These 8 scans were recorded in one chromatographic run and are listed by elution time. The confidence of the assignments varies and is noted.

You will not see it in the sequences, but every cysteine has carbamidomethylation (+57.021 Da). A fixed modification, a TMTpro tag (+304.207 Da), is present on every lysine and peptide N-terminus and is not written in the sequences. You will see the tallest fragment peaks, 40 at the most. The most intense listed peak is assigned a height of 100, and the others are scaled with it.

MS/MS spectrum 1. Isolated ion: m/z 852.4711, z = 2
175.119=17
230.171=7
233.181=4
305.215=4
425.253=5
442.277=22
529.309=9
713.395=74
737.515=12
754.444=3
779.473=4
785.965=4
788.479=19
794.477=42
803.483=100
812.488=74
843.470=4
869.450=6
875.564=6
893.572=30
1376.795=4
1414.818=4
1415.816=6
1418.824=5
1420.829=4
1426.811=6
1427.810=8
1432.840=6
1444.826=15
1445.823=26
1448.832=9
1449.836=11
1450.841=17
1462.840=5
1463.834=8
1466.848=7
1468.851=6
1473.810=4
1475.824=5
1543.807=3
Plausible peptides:
#1 KSS[+79.9663]PSSPAVR | strong
#2 KS[+79.9663]SPSSPAVR | very weak
Intensity explained: 47%
Assignments (top candidate):
m/z 803.483: prec-H3PO4^2
m/z 713.395: y7
m/z 893.572: b3-H3PO4
m/z 442.277: y4
m/z 175.119: y1
m/z 737.515: b1
m/z 529.309: y5
m/z 869.450: y9-H3PO4
m/z 425.253: y4-NH3
m/z 843.470: prec-H2O^2
m/z 305.215: intact tag

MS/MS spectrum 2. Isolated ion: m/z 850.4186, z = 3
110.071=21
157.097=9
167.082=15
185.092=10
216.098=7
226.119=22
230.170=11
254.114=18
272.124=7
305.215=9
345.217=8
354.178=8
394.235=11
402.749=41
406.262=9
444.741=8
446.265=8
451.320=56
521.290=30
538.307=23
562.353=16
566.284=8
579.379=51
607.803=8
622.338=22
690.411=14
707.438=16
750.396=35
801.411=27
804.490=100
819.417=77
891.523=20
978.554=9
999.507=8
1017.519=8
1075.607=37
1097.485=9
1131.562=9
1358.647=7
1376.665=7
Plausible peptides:
#1 TDTQS[+79.9663]PTNTGSPSSPQQK | very strong
Intensity explained: 87%
Assignments:
m/z 804.490: y4
m/z 819.417: b5-H3PO4
m/z 451.320: y1
m/z 579.379: y2
m/z 402.749: y4^2
m/z 1075.607: y7
m/z 750.396: b4
m/z 521.290: b2
m/z 538.307: y7^2
m/z 622.338: b3
m/z 226.119: int. PQ
m/z 891.523: y5
m/z 254.114: int. SPS-H2O
m/z 707.438: y3
m/z 562.353: y2-NH3
m/z 167.082: int. SP-H2O
m/z 690.411: y3-NH3
m/z 394.235: y4-NH3^2
m/z 185.092: int. SP
m/z 406.262: b1
m/z 1131.562: b8-H3PO4
m/z 978.554: y6
m/z 305.215: intact tag
m/z 1097.485: b7-H2O
m/z 157.097: int. SP-CO
m/z 354.178: int. PQQ
m/z 1017.519: b7-H3PO4
m/z 446.265: y5^2
m/z 272.124: int. SPS
m/z 1376.665: b11-H3PO4
m/z 216.098: int. TN

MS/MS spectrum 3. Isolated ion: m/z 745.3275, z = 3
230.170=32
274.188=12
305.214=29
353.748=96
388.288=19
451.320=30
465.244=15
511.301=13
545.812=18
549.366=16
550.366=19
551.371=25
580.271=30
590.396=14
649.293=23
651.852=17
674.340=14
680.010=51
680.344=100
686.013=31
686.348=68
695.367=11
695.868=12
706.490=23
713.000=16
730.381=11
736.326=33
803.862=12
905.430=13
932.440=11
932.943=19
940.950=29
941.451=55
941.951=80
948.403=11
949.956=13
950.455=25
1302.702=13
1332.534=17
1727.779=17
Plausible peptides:
#1 CDS[+79.9663]SPDS[+79.9663]AEDVRK | strong
#2 CDSS[+79.9663]PDS[+79.9663]AEDVRK | very weak
Intensity explained: 36%
Assignments (top candidate):
m/z 353.748: y3^2
m/z 736.326: b4-H3PO4
m/z 451.320: y1
m/z 580.271: b2
m/z 305.214: intact tag
m/z 649.293: b3-H3PO4
m/z 706.490: y3
m/z 545.812: y7-H3PO4^2
m/z 651.852: y9-H3PO4^2
m/z 465.244: b1
m/z 590.396: y2-NH3
m/z 511.301: y6^2
m/z 1302.702: y9-H3PO4
m/z 695.868: y10-H3PO4^2 M+1
m/z 695.367: y10-H3PO4^2
m/z 948.403: b6-H3PO4

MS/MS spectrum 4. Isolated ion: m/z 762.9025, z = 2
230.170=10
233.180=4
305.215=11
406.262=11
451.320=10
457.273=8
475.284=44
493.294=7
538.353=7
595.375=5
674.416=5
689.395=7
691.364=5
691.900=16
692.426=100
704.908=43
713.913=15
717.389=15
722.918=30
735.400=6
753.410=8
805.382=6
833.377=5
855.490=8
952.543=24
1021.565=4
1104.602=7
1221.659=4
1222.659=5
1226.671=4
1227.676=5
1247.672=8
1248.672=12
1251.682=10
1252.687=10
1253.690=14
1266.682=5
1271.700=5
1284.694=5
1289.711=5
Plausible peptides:
#1 TS[+79.9663]PYPGSK | very strong
Intensity explained: 51%
Assignments:
m/z 692.426: y4
m/z 475.284: b2-H3PO4
m/z 952.543: y6
m/z 713.913: prec-H3PO4^2
m/z 406.262: b1
m/z 305.215: intact tag
m/z 451.320: y1
m/z 855.490: y5
m/z 538.353: y2
m/z 735.400: b4-H3PO4
m/z 805.382: a4
m/z 674.416: y4-H2O
m/z 833.377: b4
m/z 595.375: y3
m/z 1021.565: y7-H3PO4

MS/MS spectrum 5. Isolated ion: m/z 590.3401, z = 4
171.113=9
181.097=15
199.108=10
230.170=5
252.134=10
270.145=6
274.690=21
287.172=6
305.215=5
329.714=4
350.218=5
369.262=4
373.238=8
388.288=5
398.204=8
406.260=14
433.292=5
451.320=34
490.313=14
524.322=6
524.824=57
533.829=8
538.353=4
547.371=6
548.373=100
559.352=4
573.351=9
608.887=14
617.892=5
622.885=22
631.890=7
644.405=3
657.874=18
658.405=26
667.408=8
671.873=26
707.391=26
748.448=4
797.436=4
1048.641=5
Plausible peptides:
#1 KQNS[+79.9663]PVAPTAQPK | very strong
Intensity explained: 76%
Assignments:
m/z 548.373: y2
m/z 524.824: b4-H3PO4^2
m/z 451.320: y1
m/z 707.391: b7^2
m/z 658.405: b7-H3PO4^2
m/z 671.873: b6^2
m/z 622.885: b6-H3PO4^2
m/z 274.690: y2^2
m/z 181.097: int. PT-H2O
m/z 490.313: b3^2
m/z 199.108: int. PT
m/z 252.134: int. APT-H2O
m/z 171.113: int. VA
m/z 573.351: b5-H3PO4^2
m/z 398.204: int. PTAQ
m/z 270.145: int. APT
m/z 433.292: b2^2
m/z 305.215: intact tag
m/z 1048.641: b4-H3PO4
m/z 797.436: b9-H2O^2
m/z 369.262: b1^2

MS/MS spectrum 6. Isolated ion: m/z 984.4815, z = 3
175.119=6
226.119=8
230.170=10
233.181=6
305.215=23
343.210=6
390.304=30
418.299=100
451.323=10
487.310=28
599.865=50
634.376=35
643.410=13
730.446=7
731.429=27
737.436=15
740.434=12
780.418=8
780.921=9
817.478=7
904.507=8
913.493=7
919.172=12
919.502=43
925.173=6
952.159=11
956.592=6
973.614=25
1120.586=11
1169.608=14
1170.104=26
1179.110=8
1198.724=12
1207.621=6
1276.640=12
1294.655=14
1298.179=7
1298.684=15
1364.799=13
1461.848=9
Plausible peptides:
#1 LPQSSSSESSPPS[+79.9663]PQPTKVS[+79.9663]R | moderate
#2 LPQSSSSESSPPS[+79.9663]PQPT[+79.9663]KVSR | very weak
#3 LPQSSSSESS[+79.9663]PPSPQPTKVS[+79.9663]R | very weak
Assignments (top candidate):
m/z 418.299: b1
m/z 599.865: y8-H3PO4^2
m/z 390.304: a1
m/z 487.310: y6-H3PO4^2
m/z 973.614: y6-H3PO4
m/z 305.215: intact tag
m/z 1294.655: b10
m/z 643.410: b3
m/z 1198.724: y8-H3PO4
m/z 1276.640: b10-H2O
m/z 1120.586: b8
m/z 780.921: y11-H3PO4^2 M+1
m/z 780.418: y11-H3PO4^2
m/z 904.507: b6
m/z 226.119: int. PQ
m/z 817.478: b5
m/z 730.446: b4
m/z 175.119: y1
m/z 343.210: y3-H3PO4
m/z 1207.621: b9

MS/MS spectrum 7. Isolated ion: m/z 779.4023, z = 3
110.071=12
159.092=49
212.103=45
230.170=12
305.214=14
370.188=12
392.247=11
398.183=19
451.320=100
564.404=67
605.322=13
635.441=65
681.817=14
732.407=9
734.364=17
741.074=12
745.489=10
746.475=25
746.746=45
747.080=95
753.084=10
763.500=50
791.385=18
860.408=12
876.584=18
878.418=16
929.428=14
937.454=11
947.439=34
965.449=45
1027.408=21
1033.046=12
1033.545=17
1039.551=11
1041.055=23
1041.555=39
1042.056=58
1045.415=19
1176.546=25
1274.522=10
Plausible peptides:
#1 SSGS[+79.9663]EGSSPNWLQALK | weak
#2 SS[+79.9663]GSEGSSPNWLQALK | very weak
Assignments (top candidate):
m/z 451.320: y1
m/z 564.404: y2
m/z 635.441: y3
m/z 763.500: y4
m/z 159.092: Imm-W
m/z 965.449: b8-H3PO4
m/z 212.103: int. PN
m/z 746.475: y4-NH3
m/z 1176.546: b10-H3PO4
m/z 398.183: int. PNW
m/z 1045.415: b8-H2O
m/z 791.385: b6-H3PO4
m/z 876.584: y5
m/z 734.364: b5-H3PO4
m/z 878.418: b7-H3PO4
m/z 305.214: intact tag
m/z 605.322: b4-H3PO4
m/z 392.247: b1
m/z 1274.522: b10
m/z 745.489: y4-H2O

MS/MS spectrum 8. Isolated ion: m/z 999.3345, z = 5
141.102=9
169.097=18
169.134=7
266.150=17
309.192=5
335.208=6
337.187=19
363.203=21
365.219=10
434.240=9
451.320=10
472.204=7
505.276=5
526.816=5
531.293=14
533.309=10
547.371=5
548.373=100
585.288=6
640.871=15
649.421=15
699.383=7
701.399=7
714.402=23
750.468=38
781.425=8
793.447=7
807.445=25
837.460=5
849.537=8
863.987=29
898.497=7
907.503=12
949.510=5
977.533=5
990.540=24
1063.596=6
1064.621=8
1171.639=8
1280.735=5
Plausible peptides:
#1 KAEDLDFWLSTT[+79.9663]PPPAPAPAPAPVPSTGELSVNTVTTPK | very weak
#2 KAEDLDFWLSTTPPPAPAPAPAPVPSTGELS[+79.9663]VNTVTTPK | very weak
#3 KAEDLDFWLSTTPPPAPAPAPAPVPS[+79.9663]TGELSVNTVTTPK | very weak
#4 KAEDLDFWLS[+79.9663]TTPPPAPAPAPAPVPSTGELSVNTVTTPK | very weak
Assignments (top candidate):
m/z 548.373: y2
m/z 750.468: y4
m/z 863.987: b9^2
m/z 807.445: b8^2
m/z 714.402: b7^2
m/z 363.203: int. PPPA
m/z 337.187: int. PAPA
m/z 169.097: int. PA
m/z 266.150: int. PPA
m/z 640.871: b6^2
m/z 649.421: y3
m/z 531.293: int. PPPAPA
m/z 907.503: b10^2
m/z 365.219: int. PAPV
m/z 451.320: y1
m/z 533.309: int. PAPAPV
m/z 434.240: int. PPAPA
m/z 141.102: int. PA-CO
m/z 1064.621: y7
m/z 849.537: y5
m/z 472.204: int. PSTGE
m/z 898.497: b10-H2O^2
m/z 585.288: int. PSTGEL
m/z 505.276: int. PAPAPA
m/z 526.816: b4^2
m/z 1280.735: b6
m/z 949.510: b11-NH3^2

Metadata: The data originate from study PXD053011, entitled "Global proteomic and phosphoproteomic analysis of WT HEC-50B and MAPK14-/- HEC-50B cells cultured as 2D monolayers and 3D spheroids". The sample was prepared from Homo sapiens. Conditions of this sample: strain: HEC-50B; material: cells; time: 12 days culture; extract: phosphopeptides (Fe-NTA enrichment); mixed conditions: wild type and MAPK14 knockout, 2D monolayer and 3D spheroid; fraction: 3. The proteins were cleaved with trypsin. Spectra were recorded on Orbitrap Exploris 480 using HCD fragmentation.